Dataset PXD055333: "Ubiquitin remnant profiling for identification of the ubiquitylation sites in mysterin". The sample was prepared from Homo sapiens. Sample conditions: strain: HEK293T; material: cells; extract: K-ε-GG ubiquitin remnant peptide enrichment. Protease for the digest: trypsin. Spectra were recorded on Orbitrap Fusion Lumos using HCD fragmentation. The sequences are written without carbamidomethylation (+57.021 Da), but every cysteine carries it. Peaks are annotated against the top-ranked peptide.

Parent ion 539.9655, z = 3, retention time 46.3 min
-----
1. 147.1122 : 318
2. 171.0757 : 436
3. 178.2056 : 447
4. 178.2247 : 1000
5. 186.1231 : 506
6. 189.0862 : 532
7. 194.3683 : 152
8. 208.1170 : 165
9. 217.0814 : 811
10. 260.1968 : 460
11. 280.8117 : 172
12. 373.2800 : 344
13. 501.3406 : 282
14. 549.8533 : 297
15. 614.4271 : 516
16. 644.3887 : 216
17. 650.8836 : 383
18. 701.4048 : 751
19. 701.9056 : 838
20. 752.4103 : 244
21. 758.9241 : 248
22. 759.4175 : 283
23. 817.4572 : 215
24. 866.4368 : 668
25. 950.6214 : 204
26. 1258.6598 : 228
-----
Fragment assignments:
  147.1122 y1 +K
  260.1968 y2 +I
  373.2800 y3 +L
  501.3406 y4 +Q
  614.4271 y5 +L
  549.8533 y7^2+ +K[GG]K[GG]
  650.8836 y9^2+ +SD
  701.4048 y10^2+ +T
  758.9241 y11^2+ +D
  217.0814 b2 +TD
  189.0862 a2
  701.9056 y10^2+ isotope
Leading candidate: TDTSDK[GG]K[GG]LQLIK (80%) or something unlisted (20%)